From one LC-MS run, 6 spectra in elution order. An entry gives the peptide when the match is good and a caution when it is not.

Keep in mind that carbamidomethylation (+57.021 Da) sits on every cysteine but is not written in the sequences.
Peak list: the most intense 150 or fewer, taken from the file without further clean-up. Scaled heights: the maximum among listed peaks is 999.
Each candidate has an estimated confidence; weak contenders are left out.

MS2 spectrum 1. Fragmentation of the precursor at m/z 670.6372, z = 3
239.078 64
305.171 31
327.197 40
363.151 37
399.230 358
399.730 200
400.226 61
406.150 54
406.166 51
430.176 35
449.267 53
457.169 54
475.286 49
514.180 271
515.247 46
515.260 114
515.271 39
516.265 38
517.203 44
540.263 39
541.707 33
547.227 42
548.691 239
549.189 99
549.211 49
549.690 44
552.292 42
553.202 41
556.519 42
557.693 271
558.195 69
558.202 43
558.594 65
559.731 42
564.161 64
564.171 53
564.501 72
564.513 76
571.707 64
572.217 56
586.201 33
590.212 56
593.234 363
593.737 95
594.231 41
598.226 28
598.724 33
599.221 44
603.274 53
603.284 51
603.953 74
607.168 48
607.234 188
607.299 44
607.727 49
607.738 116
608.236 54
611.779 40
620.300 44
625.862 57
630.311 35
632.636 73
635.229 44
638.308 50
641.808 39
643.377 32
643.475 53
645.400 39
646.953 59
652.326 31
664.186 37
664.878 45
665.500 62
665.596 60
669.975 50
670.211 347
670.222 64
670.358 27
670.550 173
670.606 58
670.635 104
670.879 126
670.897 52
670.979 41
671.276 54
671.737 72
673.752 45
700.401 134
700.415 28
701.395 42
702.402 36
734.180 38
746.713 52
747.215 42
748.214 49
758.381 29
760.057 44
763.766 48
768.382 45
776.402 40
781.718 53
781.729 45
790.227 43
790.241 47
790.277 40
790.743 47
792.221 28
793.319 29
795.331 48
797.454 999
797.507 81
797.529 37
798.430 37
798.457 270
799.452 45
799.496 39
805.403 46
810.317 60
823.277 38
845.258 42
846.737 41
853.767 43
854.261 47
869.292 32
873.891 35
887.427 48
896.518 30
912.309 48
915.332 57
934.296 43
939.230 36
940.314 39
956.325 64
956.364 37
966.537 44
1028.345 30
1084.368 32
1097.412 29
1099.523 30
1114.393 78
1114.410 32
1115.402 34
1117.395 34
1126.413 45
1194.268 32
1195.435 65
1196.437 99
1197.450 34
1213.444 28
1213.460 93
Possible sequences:
* ASY(ph)GHSQTDSVPGPAVAASK	85%
Labelled peaks: 399.23 -> y9 2+ | 399.73 -> y9 2+ isotope | 406.15 -> b7 2+ | 475.29 -> y5 | 514.18 -> b9 2+ | 548.69 -> b10-H2O 2+ | 549.19 -> b10-H2O 2+ isotope | 549.69 -> b10-H2O 2+ 2nd isotope | 557.69 -> b10 2+ | 558.20 -> b10 2+ isotope | 598.23 -> b11-H2O 2+ | 598.72 -> b11-NH3 2+ | 599.22 -> b11-NH3 2+ isotope | 607.23 -> b11 2+ | 607.74 -> b11 2+ isotope | 608.24 -> b11 2+ 2nd isotope | 643.38 -> y7 | 670.64 -> prec 3+ | 700.40 -> y8 | 776.40 -> y16 2+ | 797.45 -> y9 | 896.52 -> y10 | 912.31 -> b8 | 966.54 -> y11-NH3 | 1114.39 -> b10 | 1115.40 -> b10 isotope | 1195.44 -> b11-H2O | 1196.44 -> b11-NH3 | 1197.45 -> b11-NH3 isotope | 1213.46 -> b11

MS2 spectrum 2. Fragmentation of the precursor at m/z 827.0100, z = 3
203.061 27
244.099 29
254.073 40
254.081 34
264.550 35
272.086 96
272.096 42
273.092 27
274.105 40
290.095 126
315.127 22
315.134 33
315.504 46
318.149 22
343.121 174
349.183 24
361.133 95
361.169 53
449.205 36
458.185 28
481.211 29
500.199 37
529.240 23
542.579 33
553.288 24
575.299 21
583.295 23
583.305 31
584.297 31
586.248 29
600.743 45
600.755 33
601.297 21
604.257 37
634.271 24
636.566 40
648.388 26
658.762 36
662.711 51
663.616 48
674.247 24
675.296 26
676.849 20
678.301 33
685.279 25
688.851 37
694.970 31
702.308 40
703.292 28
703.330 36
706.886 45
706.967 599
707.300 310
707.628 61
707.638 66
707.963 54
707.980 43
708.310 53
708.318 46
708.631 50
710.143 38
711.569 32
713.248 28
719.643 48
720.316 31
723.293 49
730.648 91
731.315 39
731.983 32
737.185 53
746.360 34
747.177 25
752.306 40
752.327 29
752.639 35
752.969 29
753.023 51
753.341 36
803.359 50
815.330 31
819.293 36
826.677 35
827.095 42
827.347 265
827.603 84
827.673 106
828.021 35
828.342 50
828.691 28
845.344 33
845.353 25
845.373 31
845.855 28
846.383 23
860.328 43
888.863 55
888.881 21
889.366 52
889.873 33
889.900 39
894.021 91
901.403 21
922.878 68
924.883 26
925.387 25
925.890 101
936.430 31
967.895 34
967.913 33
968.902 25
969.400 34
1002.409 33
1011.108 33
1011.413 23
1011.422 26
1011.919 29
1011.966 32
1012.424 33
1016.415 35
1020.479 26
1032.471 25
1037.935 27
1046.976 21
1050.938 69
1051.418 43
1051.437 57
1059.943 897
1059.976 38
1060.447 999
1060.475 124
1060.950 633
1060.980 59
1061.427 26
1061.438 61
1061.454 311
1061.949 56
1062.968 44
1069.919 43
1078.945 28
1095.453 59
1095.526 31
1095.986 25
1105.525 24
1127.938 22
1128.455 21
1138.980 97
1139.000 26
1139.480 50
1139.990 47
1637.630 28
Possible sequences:
* DSSAPSSASSSVTDLY(ph)CTPHSSR	90%
Labelled peaks: 272.09 -> b3-H2O | 273.09 -> b3-H2O isotope | 290.10 -> b3 | 343.12 -> b4-H2O | 349.18 -> y3 | 361.13 -> b4 | 361.17 -> internal SSSV | 458.19 -> b5 | 583.31 -> y5 | 600.74 -> y9 2+ | 675.30 -> a8 | 685.28 -> b8-H2O | 703.29 -> b8 | 845.35 -> y14 2+ | 845.86 -> y14 2+ isotope | 888.86 -> y15 2+ | 889.37 -> y15 2+ isotope | 889.87 -> y15 2+ 2nd isotope | 967.90 -> y17 2+ | 1002.41 -> y18-H2O 2+ | 1011.42 -> y18 2+ | 1011.92 -> y18 2+ isotope | 1012.42 -> y18 2+ 2nd isotope | 1050.94 -> y19-H2O 2+ | 1051.42 -> y19-NH3 2+ | 1051.44 -> y19-H2O 2+ isotope | 1059.94 -> y19 2+ | 1060.45 -> y19 2+ isotope | 1060.95 -> y19 2+ 2nd isotope | 1095.45 -> y20 2+ | 1138.98 -> y21 2+ | 1139.48 -> y21 2+ isotope | 1139.99 -> y21 2+ 2nd isotope

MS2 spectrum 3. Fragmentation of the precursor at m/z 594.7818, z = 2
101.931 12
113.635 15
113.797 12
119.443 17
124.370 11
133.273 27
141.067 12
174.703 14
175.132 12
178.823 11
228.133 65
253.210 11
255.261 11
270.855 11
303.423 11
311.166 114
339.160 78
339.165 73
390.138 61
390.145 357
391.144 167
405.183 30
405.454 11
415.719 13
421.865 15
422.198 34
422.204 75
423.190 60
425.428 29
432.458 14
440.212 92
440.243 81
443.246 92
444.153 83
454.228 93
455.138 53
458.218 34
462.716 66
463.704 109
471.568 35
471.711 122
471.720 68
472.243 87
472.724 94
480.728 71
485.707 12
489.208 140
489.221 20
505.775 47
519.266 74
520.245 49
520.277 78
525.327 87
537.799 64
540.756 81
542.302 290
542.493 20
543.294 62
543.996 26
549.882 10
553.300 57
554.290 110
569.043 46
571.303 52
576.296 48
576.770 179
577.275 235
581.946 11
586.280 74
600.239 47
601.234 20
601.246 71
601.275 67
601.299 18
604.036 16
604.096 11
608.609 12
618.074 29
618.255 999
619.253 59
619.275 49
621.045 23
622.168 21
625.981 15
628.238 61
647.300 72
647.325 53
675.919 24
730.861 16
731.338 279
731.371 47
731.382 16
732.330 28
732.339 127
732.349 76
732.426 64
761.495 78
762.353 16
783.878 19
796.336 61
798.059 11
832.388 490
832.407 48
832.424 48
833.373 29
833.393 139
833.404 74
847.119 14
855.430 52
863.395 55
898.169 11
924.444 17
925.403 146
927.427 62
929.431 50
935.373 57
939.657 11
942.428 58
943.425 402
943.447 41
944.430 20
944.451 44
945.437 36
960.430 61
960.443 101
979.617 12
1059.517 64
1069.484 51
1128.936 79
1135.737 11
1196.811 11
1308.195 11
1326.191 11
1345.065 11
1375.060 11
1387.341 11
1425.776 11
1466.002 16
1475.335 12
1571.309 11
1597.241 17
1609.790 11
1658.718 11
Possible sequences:
* EVQTIEVY(ph)K	99%
Labelled peaks: 228.13 -> internal VQ | 339.17 -> b3-H2O | 390.15 -> y2 | 440.21 -> b4-H2O | 458.22 -> b4 | 471.72 -> y7-H2O 2+ | 472.24 -> internal QTIE | 480.73 -> y7 2+ | 489.21 -> y3 | 553.30 -> b5-H2O | 554.29 -> b5-NH3 | 571.30 -> b5 | 586.28 -> prec-NH3 2+ | 600.24 -> y4-H2O | 601.23 -> y4-NH3 | 618.26 -> y4 | 731.34 -> y5 | 832.39 -> y6 | 942.43 -> y7-H2O | 943.43 -> y7-NH3 | 944.43 -> y7-NH3 isotope | 960.44 -> y7 | 1059.52 -> y8

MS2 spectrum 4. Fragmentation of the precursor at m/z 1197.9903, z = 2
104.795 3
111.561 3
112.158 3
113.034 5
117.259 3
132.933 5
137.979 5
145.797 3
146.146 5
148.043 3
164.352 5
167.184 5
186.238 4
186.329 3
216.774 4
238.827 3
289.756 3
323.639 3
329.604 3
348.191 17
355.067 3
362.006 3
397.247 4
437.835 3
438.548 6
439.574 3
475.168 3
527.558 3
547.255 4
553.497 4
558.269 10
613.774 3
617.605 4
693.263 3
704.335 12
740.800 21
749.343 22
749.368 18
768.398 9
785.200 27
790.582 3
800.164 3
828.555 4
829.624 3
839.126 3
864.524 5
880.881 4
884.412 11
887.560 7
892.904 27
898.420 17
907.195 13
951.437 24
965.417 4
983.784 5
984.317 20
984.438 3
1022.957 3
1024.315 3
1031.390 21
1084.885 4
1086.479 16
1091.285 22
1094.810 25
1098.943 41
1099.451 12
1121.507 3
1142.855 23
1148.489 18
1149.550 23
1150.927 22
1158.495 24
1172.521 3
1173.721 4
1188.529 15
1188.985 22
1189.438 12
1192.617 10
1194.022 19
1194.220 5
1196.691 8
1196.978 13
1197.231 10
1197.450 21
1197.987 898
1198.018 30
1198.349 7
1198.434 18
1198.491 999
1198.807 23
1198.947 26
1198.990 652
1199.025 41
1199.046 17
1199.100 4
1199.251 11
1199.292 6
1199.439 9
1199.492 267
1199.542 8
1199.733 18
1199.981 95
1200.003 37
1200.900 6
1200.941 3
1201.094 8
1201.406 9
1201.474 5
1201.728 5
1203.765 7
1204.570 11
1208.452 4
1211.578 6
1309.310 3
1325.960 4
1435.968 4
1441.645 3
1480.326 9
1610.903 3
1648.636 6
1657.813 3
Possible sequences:
* TPQASTYSY(ph)ETSDLCYTAEK	85%
Labelled peaks: 749.34 -> b7 | 884.41 -> y7 | 1086.48 -> y9 | 1098.94 -> y18 2+ | 1099.45 -> y18 2+ isotope | 1188.99 -> prec-H2O 2+ | 1197.99 -> prec 2+ | 1208.45 -> b10

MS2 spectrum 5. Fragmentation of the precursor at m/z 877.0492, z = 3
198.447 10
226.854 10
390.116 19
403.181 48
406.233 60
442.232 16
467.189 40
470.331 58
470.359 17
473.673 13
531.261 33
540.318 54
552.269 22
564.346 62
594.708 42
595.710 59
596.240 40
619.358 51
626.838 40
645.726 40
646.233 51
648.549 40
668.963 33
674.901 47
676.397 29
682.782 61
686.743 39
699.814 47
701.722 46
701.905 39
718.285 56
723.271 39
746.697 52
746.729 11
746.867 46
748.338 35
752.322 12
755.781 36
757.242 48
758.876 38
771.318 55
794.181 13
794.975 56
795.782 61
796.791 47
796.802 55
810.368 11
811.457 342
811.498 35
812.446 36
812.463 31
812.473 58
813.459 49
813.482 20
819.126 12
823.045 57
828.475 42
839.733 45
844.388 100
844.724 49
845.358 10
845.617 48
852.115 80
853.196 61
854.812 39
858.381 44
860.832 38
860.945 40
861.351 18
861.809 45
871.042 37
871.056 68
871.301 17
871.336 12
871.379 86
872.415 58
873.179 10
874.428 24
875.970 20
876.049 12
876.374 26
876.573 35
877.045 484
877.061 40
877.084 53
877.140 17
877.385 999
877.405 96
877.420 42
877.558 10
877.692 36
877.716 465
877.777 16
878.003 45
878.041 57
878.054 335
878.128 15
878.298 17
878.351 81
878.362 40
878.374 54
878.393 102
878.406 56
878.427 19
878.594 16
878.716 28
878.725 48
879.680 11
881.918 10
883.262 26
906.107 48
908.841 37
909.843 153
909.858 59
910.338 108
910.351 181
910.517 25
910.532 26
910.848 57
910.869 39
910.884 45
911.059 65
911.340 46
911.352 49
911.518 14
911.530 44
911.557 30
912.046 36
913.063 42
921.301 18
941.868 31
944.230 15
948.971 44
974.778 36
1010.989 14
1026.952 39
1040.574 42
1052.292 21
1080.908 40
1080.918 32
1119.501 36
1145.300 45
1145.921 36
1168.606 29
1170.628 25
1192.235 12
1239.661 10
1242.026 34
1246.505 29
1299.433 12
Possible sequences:
* KVS(ph)GDSS(ph)HTETTAEEVPEDPLLK	25%
* KVS(ph)GDS(ph)SHTETTAEEVPEDPLLK	20%
* KVSGDS(ph)S(ph)HTETTAEEVPEDPLLK	20%
Labelled peaks (first sequence): 403.18 -> internal ETTA | 406.23 -> y7 2+ | 470.33 -> y4 | 552.27 -> internal PEDPL | 594.71 -> b10 2+ | 596.24 -> b11-H3PO4 2+ | 686.74 -> b12-H2O 2+ | 723.27 -> b7-H3PO4 | 795.78 -> b14 2+ | 811.46 -> y7 | 812.46 -> y7 isotope | 844.39 -> prec-H3PO4 3+ | 844.72 -> prec-H3PO4 3+ isotope | 871.04 -> prec-H2O 3+ | 871.38 -> prec-NH3 3+ | 877.05 -> prec 3+ | 909.84 -> b16 2+ | 910.34 -> b16 2+ isotope | 910.35 -> b16 2+ isotope | 910.52 -> y8 | 910.85 -> b16 2+ 2nd isotope | 1168.61 -> y10 | 1239.66 -> y11 | 1242.03 -> b22 2+

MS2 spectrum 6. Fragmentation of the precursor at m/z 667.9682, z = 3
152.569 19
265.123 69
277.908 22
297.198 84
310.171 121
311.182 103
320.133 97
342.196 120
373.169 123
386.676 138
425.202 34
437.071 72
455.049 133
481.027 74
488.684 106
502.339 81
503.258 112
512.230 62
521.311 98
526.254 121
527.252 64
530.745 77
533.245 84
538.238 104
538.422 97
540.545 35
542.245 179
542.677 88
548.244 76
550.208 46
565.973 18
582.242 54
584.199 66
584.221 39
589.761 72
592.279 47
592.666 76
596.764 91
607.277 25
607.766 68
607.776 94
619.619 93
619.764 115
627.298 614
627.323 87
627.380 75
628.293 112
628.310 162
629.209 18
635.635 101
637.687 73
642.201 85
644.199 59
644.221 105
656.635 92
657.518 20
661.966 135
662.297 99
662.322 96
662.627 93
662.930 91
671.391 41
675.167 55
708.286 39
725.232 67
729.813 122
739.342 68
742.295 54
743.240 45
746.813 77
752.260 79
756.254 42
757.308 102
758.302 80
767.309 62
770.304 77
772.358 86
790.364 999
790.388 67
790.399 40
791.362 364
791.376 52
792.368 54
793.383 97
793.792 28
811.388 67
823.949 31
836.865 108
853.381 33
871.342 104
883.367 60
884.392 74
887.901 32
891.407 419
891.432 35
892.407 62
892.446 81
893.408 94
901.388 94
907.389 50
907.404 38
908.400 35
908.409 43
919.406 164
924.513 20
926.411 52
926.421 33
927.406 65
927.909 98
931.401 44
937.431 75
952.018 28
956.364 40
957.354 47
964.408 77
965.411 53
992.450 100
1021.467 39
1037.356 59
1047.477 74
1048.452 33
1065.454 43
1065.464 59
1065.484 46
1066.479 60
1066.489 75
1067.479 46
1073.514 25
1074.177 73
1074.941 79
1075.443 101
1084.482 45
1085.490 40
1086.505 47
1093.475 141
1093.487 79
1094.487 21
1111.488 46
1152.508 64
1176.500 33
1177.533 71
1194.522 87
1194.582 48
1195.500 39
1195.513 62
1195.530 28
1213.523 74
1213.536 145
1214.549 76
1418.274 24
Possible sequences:
* EVIKPY(ph)DWTYTTDYK	99%
Labelled peaks: 310.17 -> y2 | 342.20 -> b3 | 386.68 -> y6-H2O 2+ | 425.20 -> y3 | 526.25 -> y4 | 530.75 -> y8-NH3 2+ | 596.76 -> y9 2+ | 627.30 -> y5 | 642.20 -> internal PY(ph)DW | 661.97 -> prec-H2O 3+ | 662.30 -> prec-H2O 3+ isotope | 662.63 -> prec-H2O 3+ 2nd isotope | 729.81 -> b11-H2O 2+ | 743.24 -> internal PY(ph)DWT | 772.36 -> y6-H2O | 790.36 -> y6 | 791.36 -> y6 isotope | 792.37 -> y6 2nd isotope | 891.41 -> y7 | 892.41 -> y7 isotope | 907.39 -> b7-H2O | 908.40 -> b7-H2O isotope | 919.41 -> b14-H2O 2+ | 927.91 -> y14-H2O 2+ | 1093.48 -> b8-H2O | 1094.49 -> b8-H2O isotope | 1111.49 -> b8 | 1194.52 -> b9-H2O | 1195.50 -> b9-NH3

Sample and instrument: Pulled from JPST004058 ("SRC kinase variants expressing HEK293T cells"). The analysed material came from Homo sapiens. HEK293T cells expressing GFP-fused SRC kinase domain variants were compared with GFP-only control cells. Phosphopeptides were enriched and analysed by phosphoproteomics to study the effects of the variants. The sample: strain: HEK293T; material: cell lysate; extract: TiO2 phosphopeptide enrichment. The proteins underwent trypsin digestion.